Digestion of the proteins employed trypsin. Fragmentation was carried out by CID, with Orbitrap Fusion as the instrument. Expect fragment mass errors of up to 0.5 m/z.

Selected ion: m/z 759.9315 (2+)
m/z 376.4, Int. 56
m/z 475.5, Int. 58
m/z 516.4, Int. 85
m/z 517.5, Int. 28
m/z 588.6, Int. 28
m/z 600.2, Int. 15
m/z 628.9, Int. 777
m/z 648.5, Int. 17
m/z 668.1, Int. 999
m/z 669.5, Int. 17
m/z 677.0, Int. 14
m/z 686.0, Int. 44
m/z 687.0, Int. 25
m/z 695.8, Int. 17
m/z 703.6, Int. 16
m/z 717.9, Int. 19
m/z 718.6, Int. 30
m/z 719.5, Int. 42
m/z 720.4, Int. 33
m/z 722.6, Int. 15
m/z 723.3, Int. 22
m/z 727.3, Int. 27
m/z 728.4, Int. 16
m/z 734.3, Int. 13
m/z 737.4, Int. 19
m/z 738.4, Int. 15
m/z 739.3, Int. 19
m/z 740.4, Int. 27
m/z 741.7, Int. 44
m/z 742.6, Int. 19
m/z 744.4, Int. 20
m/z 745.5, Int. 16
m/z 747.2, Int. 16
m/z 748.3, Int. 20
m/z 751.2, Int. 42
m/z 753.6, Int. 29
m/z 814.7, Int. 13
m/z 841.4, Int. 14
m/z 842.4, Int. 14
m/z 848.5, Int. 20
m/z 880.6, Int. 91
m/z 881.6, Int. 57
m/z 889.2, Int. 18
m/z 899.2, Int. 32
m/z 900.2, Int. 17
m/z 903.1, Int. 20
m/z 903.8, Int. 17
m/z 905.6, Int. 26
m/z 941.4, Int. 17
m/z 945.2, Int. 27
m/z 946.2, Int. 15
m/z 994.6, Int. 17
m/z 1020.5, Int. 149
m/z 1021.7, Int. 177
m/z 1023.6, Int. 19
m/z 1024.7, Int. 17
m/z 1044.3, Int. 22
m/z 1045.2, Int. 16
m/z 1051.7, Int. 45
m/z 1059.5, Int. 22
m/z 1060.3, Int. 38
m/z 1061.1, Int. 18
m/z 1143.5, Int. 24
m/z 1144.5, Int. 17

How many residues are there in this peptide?
The peptide is 12 residues long.

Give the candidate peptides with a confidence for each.
LAPGFNAEMIVK[TMT6plex]
ID confidence: 0.99

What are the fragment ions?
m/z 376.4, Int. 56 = y1+
m/z 475.5, Int. 58 = y2+
m/z 516.4, Int. 85 = ?
m/z 517.5, Int. 28 = ?
m/z 588.6, Int. 28 = y3+
m/z 600.2, Int. 15 = ?
m/z 628.9, Int. 777 = ?
m/z 648.5, Int. 17 = ?
m/z 668.1, Int. 999 = y10++
m/z 669.5, Int. 17 = ?
m/z 677.0, Int. 14 = ?
m/z 686.0, Int. 44 = ?
m/z 687.0, Int. 25 = ?
m/z 695.8, Int. 17 = ?
m/z 703.6, Int. 16 = ?
m/z 717.9, Int. 19 = ?
m/z 718.6, Int. 30 = ?
m/z 719.5, Int. 42 = y4+
m/z 720.4, Int. 33 = ?
m/z 722.6, Int. 15 = ?
m/z 723.3, Int. 22 = ?
m/z 727.3, Int. 27 = ?
m/z 728.4, Int. 16 = ?
m/z 734.3, Int. 13 = ?
m/z 737.4, Int. 19 = ?
m/z 738.4, Int. 15 = ?
m/z 739.3, Int. 19 = ?
m/z 740.4, Int. 27 = ?
m/z 741.7, Int. 44 = ?
m/z 742.6, Int. 19 = ?
m/z 744.4, Int. 20 = ?
m/z 745.5, Int. 16 = ?
m/z 747.2, Int. 16 = ?
m/z 748.3, Int. 20 = ?
m/z 751.2, Int. 42 = prec-H2O++
m/z 753.6, Int. 29 = ?
m/z 814.7, Int. 13 = ?
m/z 841.4, Int. 14 = ?
m/z 842.4, Int. 14 = ?
m/z 848.5, Int. 20 = ?
m/z 880.6, Int. 91 = ?
m/z 881.6, Int. 57 = ?
m/z 889.2, Int. 18 = ?
m/z 899.2, Int. 32 = ?
m/z 900.2, Int. 17 = ?
m/z 903.1, Int. 20 = ?
m/z 903.8, Int. 17 = ?
m/z 905.6, Int. 26 = ?
m/z 941.4, Int. 17 = ?
m/z 945.2, Int. 27 = ?
m/z 946.2, Int. 15 = ?
m/z 994.6, Int. 17 = ?
m/z 1020.5, Int. 149 = ?
m/z 1021.7, Int. 177 = ?
m/z 1023.6, Int. 19 = ?
m/z 1024.7, Int. 17 = ?
m/z 1044.3, Int. 22 = ?
m/z 1045.2, Int. 16 = ?
m/z 1051.7, Int. 45 = ?
m/z 1059.5, Int. 22 = ?
m/z 1060.3, Int. 38 = ?
m/z 1061.1, Int. 18 = ?
m/z 1143.5, Int. 24 = b11+
m/z 1144.5, Int. 17 = b11+ 13C

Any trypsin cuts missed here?
It has none.

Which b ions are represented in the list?
b11.

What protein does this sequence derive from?
Peptidyl-prolyl cis-trans isomerase FKBP9 (Fkbp9, Q9Z247), residues 528 to 539.

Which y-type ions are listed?
y1, y2, y3, y4 and y10.